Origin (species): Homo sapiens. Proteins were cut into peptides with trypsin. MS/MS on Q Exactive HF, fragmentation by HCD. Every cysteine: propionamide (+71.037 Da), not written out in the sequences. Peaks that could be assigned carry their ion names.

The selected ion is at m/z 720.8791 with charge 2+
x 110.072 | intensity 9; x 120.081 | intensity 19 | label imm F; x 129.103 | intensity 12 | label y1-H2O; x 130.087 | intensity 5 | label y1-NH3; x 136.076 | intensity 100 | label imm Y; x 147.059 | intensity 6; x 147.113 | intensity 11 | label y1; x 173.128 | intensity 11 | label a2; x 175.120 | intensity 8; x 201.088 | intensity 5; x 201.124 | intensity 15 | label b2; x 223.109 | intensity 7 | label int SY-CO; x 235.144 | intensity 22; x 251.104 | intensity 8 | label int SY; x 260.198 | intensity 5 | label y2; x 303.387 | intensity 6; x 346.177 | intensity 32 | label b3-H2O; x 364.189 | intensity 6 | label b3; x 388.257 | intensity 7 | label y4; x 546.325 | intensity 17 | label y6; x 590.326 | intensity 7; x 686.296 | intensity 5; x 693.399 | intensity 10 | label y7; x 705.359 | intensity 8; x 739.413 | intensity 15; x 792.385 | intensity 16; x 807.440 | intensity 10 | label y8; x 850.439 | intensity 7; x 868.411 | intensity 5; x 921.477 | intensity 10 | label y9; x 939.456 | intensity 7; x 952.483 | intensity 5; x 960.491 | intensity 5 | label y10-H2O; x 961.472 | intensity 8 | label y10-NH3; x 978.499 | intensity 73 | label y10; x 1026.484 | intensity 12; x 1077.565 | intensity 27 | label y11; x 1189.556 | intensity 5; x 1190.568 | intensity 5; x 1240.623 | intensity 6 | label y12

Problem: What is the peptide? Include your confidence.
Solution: {"LSYVGNNFGTGALK": "99%"}